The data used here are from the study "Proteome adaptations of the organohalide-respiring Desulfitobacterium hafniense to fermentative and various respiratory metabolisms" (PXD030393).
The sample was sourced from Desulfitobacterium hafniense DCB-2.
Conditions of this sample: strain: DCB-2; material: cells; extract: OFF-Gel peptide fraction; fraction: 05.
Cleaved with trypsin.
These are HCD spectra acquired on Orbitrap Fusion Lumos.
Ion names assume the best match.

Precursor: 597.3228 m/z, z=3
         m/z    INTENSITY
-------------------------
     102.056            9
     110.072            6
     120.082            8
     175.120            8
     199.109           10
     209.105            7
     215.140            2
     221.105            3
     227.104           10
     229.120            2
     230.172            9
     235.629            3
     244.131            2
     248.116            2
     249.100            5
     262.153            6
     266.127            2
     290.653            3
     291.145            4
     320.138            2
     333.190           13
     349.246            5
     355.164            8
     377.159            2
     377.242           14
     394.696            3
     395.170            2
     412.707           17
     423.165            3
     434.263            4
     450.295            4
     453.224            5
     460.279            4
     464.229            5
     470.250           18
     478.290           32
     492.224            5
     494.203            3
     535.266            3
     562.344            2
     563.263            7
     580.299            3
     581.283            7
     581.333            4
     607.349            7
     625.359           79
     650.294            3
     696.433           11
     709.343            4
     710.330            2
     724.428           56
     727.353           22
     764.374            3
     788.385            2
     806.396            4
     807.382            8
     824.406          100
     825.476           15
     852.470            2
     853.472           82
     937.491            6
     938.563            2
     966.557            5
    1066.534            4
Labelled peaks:
m/z 175.12: y(1) +R
m/z 262.15: y(2) +S
m/z 333.19: y(3) +A
m/z 470.25: y(4) +H
m/z 235.63: y(4)^2+
m/z 727.35: y(6) +EQ
m/z 824.41: y(7) +P
m/z 412.71: y(7)^2+
m/z 937.49: y(8) +I
m/z 1066.53: y(9) +E
m/z 377.24: b(1) +[TMT6plex]-F
m/z 478.29: b(2) +T
m/z 625.36: b(3) +F
m/z 724.43: b(4) +V
m/z 853.47: b(5) +E
m/z 966.56: b(6) +I
m/z 453.22: y(4)-NH3
m/z 580.30: y(5)-H2O
m/z 581.28: y(5)-NH3
m/z 290.65: y(5)-H2O^2+
m/z 291.15: y(5)-NH3^2+
m/z 709.34: y(6)-H2O
m/z 710.33: y(6)-NH3
m/z 806.40: y(7)-H2O
m/z 807.38: y(7)-NH3
m/z 460.28: b(2)-H2O
m/z 607.35: b(3)-H2O
m/z 349.25: a(1)
m/z 450.30: a(2)
m/z 696.43: a(4)
m/z 825.48: a(5)
m/z 938.56: a(6)
m/z 199.11: internal PE-CO
m/z 209.11: internal HA
m/z 227.10: internal PE
m/z 229.12: internal VE
m/z 266.13: internal QH
m/z 355.16: internal PEQ
m/z 377.16: internal EQH-H2O
m/z 395.17: internal EQH
m/z 492.22: internal PEQH
m/z 563.26: internal PEQHA
m/z 650.29: internal PEQHAS
m/z 102.06: immonium E
m/z 110.07: immonium H
m/z 120.08: immonium F
m/z 230.17: intact tag
Best hit: [TMT6plex]-FTFVEIPEQHASR
Estimated confidence: 99%
Elemental formula: C79[13C]4H125N20[15N]O23
Theoretical neutral mass: 1788.9362 Da
Mass error: +5.8 ppm
Intensity explained: 93%
Backbone bonds with an ion: 11 of 12
Organism: Desulfitobacterium hafniense
Neutral mass: 1788.947 Da
Order not shown by the fragments: E8-Q9